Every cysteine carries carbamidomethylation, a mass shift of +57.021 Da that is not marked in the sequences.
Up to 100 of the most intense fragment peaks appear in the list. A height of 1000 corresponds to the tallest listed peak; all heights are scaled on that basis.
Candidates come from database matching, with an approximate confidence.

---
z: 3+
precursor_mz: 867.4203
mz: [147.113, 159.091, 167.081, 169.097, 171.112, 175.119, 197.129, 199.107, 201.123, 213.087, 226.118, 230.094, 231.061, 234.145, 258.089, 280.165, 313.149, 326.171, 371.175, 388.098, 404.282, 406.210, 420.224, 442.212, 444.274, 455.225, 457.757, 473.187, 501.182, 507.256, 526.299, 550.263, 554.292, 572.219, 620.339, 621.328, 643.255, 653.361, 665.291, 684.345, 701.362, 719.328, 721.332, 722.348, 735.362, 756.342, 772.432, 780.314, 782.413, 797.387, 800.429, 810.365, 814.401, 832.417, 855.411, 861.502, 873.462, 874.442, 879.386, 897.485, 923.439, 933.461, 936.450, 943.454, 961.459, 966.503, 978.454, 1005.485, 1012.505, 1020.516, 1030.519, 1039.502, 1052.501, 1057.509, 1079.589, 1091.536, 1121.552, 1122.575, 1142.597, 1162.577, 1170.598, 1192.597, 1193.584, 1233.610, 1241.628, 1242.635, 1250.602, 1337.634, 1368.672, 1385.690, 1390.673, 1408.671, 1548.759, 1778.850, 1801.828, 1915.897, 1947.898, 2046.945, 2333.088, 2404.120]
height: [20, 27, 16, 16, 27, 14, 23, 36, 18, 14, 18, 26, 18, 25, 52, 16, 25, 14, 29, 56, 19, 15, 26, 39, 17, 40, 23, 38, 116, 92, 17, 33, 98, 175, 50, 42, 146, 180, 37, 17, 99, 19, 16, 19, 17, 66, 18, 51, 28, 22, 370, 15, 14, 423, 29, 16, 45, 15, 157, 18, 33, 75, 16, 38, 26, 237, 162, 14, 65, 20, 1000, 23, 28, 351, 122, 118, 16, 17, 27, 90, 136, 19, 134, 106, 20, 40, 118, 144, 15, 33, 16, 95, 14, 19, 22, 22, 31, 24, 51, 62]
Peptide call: none found

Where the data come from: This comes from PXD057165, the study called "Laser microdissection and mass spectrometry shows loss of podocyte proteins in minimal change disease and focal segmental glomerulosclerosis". The sample under study is from Homo sapiens. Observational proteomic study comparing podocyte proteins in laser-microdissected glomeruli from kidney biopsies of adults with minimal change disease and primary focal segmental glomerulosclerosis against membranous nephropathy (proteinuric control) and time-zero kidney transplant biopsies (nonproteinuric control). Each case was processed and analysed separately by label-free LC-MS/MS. The proteins underwent trypsin digestion. The peptides were measured on Q Exactive.